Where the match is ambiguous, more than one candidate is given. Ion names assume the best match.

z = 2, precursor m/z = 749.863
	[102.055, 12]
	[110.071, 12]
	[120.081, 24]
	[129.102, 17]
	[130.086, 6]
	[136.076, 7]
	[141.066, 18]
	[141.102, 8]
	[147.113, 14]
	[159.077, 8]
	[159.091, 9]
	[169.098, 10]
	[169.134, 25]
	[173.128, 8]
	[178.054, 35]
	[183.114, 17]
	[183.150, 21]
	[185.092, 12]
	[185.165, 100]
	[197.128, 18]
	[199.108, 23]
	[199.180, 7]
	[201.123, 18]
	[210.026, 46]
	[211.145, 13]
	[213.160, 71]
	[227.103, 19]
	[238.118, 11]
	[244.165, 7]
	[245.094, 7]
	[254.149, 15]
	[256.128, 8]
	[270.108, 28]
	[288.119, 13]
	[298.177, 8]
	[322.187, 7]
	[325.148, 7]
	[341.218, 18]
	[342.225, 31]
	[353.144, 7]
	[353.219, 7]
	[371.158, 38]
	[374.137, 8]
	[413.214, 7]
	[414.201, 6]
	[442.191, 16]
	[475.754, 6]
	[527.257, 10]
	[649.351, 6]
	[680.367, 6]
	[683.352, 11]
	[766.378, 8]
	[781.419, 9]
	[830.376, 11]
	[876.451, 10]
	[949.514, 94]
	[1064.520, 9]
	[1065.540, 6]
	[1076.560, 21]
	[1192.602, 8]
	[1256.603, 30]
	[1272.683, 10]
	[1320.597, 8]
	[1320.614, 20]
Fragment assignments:
y2 322.187
y6 680.367
y7 781.419
y9 949.514
b2 159.077
b3 288.119
b2-H2O 141.066
b3-H2O 270.108
E immonium 102.055
F immonium 120.081
Potential peptides: {"ASEFDPATSTAVFR": "confident"}
Modified residues: none
Elemental formula: C66H99N17O23
Intensity explained: 20%
Backbone bonds with an ion: 6 of 13
Order not shown by the fragments: A1-S2, F4-D5, P6-A7, S9-V12, F13-R14

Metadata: Digestion was done with trypsin. These spectra were measured on Orbitrap Fusion. Peaks come from MaxQuant's processed lists, in which most multiply charged fragments are given as 1+.